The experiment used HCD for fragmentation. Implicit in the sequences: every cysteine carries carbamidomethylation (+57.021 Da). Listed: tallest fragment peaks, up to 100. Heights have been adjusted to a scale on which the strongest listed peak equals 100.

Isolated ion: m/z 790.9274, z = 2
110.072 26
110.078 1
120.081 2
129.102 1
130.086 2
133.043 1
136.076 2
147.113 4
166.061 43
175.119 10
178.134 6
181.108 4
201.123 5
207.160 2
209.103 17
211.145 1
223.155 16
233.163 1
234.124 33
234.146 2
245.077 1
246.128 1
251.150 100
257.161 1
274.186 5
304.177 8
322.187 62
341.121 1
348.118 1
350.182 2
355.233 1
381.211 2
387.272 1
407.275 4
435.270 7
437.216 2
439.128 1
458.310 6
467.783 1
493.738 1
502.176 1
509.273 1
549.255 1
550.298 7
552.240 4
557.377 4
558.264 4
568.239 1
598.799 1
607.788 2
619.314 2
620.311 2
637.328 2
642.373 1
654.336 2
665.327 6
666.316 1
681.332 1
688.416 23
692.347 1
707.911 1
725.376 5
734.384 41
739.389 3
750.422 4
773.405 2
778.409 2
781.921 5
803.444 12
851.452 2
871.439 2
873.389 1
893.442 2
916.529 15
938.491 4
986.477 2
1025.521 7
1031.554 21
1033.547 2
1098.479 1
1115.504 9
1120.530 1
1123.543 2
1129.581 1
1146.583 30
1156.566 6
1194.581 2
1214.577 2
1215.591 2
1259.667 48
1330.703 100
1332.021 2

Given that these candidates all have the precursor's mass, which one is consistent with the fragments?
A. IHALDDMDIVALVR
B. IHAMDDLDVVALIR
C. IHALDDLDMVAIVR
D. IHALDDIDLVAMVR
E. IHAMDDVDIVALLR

C. The counts of b and y ions that match are 19 for A, 6 for B, 23 for C, 18 for D and 6 for E.

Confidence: 99%
Peak assignments: 175.12 y1, 274.19 y2, 387.27 y3, 458.31 y4, 557.38 y5, 688.42 y6, 803.44 y7, 916.53 y8, 1031.55 y9, 1146.58 y10, 1259.67 y11, 1330.70 y12, 734.38 y13²⁺, 251.15 b2, 322.19 b3, 435.27 b4, 550.30 b5, 665.33 b6, 778.41 b7, 893.44 b8, 1123.54 b10, 1194.58 b11, 654.34 b12²⁺, 257.16 y2-NH3, 725.38 y13-H2O²⁺, 304.18 b3-H2O, 223.16 a2, 407.28 a4, 637.33 a6, 781.92 parent-H2O²⁺, 181.11 int(HA-CO), 209.10 int(HA), 437.22 int(HALD), 110.07 imm H